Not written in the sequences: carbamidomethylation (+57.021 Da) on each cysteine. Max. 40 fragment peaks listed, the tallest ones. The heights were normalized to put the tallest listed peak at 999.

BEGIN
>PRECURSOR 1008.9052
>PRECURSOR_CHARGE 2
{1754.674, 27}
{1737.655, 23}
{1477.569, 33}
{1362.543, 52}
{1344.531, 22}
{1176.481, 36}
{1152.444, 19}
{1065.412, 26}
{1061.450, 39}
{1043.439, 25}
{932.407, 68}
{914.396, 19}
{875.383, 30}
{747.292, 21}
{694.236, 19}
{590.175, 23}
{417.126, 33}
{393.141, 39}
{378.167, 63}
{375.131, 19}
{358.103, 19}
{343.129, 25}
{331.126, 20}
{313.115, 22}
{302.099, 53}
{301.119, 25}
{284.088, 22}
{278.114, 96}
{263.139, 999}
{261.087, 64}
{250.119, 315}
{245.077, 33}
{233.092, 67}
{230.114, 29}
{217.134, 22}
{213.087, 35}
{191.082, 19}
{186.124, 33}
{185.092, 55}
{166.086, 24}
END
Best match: NYDGEDEGKGSGNTQSDPF (0.90)
Mods: none | Molecular formula: C82H117N23O37 | Calculated monoisotopic mass: 2015.7981 Da | Protein match: Synaptonemal complex protein 4 (syp-4, Q9N5K3) | Residues: 544-562
Annotated peaks: 263.139 is y2, 250.119 is a2, 278.114 is b2, 261.087 is b2-NH3, 378.167 is y3, 185.092 is internal-DP-CO, 302.099 is internal-DGE, 393.141 is b3, 213.087 is internal-DP, 245.077 is internal-ED, 417.126 is internal-DGED, 186.124 is internal-GK, 230.114 is internal-TQ, 1754.674 is b17, 1065.412 is b10, 166.086 is y1, 1737.655 is b17-NH3, 284.088 is internal-DGE-H2O, 313.115 is internal-QSD-H2O, 331.126 is internal-QSD, 1152.444 is b11, 694.236 is b6, 375.131 is b3-H2O

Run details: Taxonomy: Caenorhabditis elegans. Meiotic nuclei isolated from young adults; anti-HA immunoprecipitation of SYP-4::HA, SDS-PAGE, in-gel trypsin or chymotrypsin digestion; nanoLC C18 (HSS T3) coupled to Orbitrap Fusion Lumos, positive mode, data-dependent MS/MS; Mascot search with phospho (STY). Sample conditions: strain: syp-4::ha(ie29); gfp::cosa-1(meIs8); genotype: HA-tagged SYP-4, GFP-tagged COSA-1; material: meiotic nuclei from germline; time: young adult (48 hours after L1); medium: peptone-enriched nematode growth medium with E. coli OP50; treatment: bait: anti-HA antibody (SYP-4::HA); extract: anti-HA immunoprecipitation, in-gel digestion. Enzymatic digestion was performed using chymotrypsin.